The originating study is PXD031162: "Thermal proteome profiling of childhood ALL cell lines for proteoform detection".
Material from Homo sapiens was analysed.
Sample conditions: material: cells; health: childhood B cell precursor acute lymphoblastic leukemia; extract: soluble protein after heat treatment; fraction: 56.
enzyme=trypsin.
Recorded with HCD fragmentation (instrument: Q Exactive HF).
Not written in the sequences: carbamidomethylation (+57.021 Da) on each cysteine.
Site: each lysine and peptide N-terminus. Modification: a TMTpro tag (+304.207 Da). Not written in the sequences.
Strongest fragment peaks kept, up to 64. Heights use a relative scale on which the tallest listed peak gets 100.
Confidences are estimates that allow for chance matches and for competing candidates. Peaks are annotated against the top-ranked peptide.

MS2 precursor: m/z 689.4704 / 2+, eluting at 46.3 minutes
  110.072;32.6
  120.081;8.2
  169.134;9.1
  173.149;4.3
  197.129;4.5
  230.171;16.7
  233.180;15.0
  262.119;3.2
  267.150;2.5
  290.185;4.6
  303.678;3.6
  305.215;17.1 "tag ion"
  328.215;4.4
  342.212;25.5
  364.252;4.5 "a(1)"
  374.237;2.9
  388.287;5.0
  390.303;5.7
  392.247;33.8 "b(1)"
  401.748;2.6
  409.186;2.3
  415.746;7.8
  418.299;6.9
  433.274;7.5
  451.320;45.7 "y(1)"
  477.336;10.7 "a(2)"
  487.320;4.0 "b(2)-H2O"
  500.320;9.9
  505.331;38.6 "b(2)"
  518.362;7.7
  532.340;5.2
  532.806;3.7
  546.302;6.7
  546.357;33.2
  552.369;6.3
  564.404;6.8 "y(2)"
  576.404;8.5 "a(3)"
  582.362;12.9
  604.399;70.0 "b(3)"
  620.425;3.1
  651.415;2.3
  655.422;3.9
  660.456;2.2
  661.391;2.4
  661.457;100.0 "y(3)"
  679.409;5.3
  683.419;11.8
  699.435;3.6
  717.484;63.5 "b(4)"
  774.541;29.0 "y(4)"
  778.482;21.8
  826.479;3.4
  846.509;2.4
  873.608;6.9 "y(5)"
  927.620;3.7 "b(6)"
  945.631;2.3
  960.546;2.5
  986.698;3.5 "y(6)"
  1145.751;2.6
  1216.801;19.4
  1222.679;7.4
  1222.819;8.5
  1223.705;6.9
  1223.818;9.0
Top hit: SIVLPLK [very high, 99%]
Mods: only the fixed ones
Elemental formula: C53[13C]14H118N10[15N]4O15
Mass error: +0.7 ppm
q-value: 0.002
Protein: Protein transport protein Sec31A (SEC31A, O94979)
Location: 378-384
Organism: Homo sapiens
Neutral mass: 1376.926 Da
Order not shown by the fragments: none